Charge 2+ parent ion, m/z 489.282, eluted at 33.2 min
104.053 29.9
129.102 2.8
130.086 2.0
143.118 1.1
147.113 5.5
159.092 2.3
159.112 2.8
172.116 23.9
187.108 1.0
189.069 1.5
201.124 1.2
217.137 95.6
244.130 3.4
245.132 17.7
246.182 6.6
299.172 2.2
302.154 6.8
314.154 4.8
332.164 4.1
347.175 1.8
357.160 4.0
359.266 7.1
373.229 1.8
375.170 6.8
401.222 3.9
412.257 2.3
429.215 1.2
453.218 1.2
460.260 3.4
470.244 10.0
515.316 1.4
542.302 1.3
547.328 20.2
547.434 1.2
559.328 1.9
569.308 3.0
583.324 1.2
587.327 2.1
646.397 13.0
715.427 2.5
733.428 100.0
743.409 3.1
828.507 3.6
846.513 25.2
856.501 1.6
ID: MLSVGMLVK
Confidence: 99%
Other contenders: none found
PTMs: none
Chemical formula: C43H80N10O11S2
Calculated mass: 976.5449 Da
Backbone bonds with an ion: 7 of 8
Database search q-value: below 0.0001
Order not fixed by the main ion series: G5-M6
Ions assigned:
104.053 29.9 immonium M
129.102 2.8 y1-H2O
130.086 2.0 y1-NH3
143.118 1.1 unassigned
147.113 5.5 y1
159.092 2.3 unassigned
159.112 2.8 internal SV-CO
172.116 23.9 unassigned
187.108 1.0 internal SV
189.069 1.5 internal GM
201.124 1.2 internal LS
217.137 95.6 a2
244.130 3.4 internal SVG
245.132 17.7 b2
246.182 6.6 y2
299.172 2.2 unassigned
302.154 6.8 internal GML
314.154 4.8 b3-H2O
332.164 4.1 b3
347.175 1.8 unassigned
357.160 4.0 unassigned
359.266 7.1 y3
373.229 1.8 unassigned
375.170 6.8 internal SVGM
401.222 3.9 internal VGML
412.257 2.3 unassigned
429.215 1.2 unassigned
453.218 1.2 unassigned
460.260 3.4 unassigned
470.244 10.0 b5-H2O
515.316 1.4 unassigned
542.302 1.3 unassigned
547.328 20.2 y5
547.434 1.2 unassigned
559.328 1.9 unassigned
569.308 3.0 unassigned
583.324 1.2 unassigned
587.327 2.1 unassigned
646.397 13.0 y6
715.427 2.5 unassigned
733.428 100.0 y7
743.409 3.1 unassigned
828.507 3.6 y8-H2O
846.513 25.2 y8
856.501 1.6 unassigned

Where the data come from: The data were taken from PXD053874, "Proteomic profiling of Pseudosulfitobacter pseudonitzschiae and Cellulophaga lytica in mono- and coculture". Species listed for the study: Cellulophaga lytica and Pseudosulfitobacter pseudonitzschiae. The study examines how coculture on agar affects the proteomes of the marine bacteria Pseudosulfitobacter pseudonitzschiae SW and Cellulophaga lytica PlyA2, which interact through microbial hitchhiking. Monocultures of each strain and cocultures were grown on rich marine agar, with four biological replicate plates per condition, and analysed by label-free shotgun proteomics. Sample details: material: cells from agar colonies; medium: RMAR agar (1.2% agar). Protease used: trypsin. Fragmentation was carried out by HCD, with Orbitrap Exploris 480 as the instrument.